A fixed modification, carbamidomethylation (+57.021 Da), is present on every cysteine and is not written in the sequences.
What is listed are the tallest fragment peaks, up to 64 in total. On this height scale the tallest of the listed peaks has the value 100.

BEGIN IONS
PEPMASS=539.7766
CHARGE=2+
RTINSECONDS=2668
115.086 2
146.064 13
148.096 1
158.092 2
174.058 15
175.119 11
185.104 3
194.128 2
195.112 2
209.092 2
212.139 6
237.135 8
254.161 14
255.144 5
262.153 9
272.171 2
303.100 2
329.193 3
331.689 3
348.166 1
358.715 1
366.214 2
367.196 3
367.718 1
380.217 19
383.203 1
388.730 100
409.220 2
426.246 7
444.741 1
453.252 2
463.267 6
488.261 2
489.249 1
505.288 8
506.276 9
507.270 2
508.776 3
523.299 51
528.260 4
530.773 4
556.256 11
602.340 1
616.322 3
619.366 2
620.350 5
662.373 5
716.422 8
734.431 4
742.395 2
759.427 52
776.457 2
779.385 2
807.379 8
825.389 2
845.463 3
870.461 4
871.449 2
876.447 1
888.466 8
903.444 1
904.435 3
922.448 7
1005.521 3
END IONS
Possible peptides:
- [+42.0106]-MEPRPPGPR: confident, 99%
Modified residues: acetylation on the N-terminus
Chemical formula: C46H75N15O13S
Explained intensity: 80%
Bonds covered: 7 of 8
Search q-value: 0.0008
From protein: Zinc finger protein 385A (Zfp385a, A0A2R8VHX5)
Protein positions: 1-9
Protein's organism: Mus musculus
Peak identities: a1 = 146.064, y1-NH3 = 158.092, b1 = 174.058, y1 = 175.119, int. PP = 195.112, y2-H2O = 254.161, y2-NH3 = 255.144, y5 2+ = 262.153, y2 = 272.171, b2 = 303.100, y3 = 329.193, y6-NH3 2+ = 331.689, y7-NH3 2+ = 380.217, int. EPR = 383.203, y7 2+ = 388.730, y4-NH3 = 409.220, y4 = 426.246, y8-NH3 2+ = 444.741, y8 2+ = 453.252, int. PRPPG = 505.288, y5-NH3 = 506.276, y5 = 523.299, a4 = 528.260, p-H2O 2+ = 530.773, b4 = 556.256, int. PRPPGP = 602.340, y6-NH3 = 662.373, y7-NH3 = 759.427, y7 = 776.457, a7 = 779.385, b7 = 807.379, y8-NH3 = 888.466, b8 = 904.435

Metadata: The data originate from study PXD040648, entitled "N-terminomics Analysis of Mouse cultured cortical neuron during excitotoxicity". Taxon: Mus musculus. Sample conditions: strain: C57BL/6; material: primary cortical neurons (embryonic, 7 days in vitro); medium: neurobasal medium with B27; extract: N-terminal peptide enrichment (TAILS); fraction: fraction 1. Enzymatic digestion was performed using trypsin. Peptides were fragmented with HCD and the spectra were recorded on LTQ Orbitrap.